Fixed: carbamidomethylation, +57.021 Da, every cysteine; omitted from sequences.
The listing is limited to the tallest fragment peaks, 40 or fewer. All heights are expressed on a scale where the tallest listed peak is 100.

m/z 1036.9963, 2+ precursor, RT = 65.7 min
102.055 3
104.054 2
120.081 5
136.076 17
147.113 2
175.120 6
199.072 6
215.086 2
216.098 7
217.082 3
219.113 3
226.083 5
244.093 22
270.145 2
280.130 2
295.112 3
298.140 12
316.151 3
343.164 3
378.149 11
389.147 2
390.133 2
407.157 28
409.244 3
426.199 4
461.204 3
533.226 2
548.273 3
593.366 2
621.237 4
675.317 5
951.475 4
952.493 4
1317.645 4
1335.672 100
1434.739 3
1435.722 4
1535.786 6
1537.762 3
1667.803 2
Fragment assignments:
  175.120 y1
  675.317 y5
  951.475 y7
  1335.672 y11
  1434.739 y12
  1535.786 y13
  244.093 b2
  407.157 b3
  226.083 b2-18
  389.147 b3-18
  390.133 b3-17
  621.237 b5-18
  216.098 a2
  295.112 int(YM)
  548.273 int(PTSVY)
  102.055 imm(E)
  104.054 imm(M)
  136.076 imm(Y)
Peptide: NEYMTVPTSVYIANWER
Assignment confidence: 99%
Next best: none close
Modified residues: none | Elemental formula: C93H137N23O29S | Monoisotopic mass: 2071.9673 Da | Protein match: Uncharacterized protein (HMPREF9195_01499, A0AA87TEI0) | Residues: 205-221

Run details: The protein sample was treated with trypsin for digestion. Instrument used: Q Exactive.